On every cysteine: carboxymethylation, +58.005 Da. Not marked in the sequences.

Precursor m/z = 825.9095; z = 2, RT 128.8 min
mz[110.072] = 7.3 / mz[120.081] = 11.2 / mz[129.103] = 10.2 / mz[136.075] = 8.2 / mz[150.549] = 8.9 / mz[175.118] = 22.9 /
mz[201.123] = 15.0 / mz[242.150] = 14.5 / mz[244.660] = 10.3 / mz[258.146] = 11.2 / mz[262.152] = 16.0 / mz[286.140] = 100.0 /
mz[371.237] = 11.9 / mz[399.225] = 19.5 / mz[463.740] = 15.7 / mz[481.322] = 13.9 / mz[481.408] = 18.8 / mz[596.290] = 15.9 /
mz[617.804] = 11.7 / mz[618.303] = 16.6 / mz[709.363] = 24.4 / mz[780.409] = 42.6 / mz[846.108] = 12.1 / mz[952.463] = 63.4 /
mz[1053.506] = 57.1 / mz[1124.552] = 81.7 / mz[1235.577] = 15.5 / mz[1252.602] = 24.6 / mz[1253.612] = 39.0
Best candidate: ADVIQATGDAICIFR
P(correct): 99%
Calculated monoisotopic mass: 1649.8083 Da | Explained intensity: 74% | Protein match: FACT complex subunit SSRP1 (SSRP1, Q08945) | Position in protein: 189-203 | Observed mass: 1649.804 Da
Fragment ions: 175.118 [y1] | 596.290 [y4] | 709.363 [y5] | 780.409 [y6] | 952.463 [y8] | 1053.506 [y9] | 1124.552 [y10] | 1252.602 [y11] | 286.140 [b3] | 399.225 [b4] | 1235.577 [y11-NH3] | 617.804 [y11-H2O++] | 258.146 [a3] | 242.150 [int IQ] | 120.081 [imm F] | 618.303 [y11-H2O++ isotope]

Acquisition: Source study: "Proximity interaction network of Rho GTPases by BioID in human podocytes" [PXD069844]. Species sampled: Homo sapiens. Conditions of this sample: material: immortalized podocytes, streptavidin pulldown. The protease used was trypsin. Spectra were acquired on Orbitrap Fusion.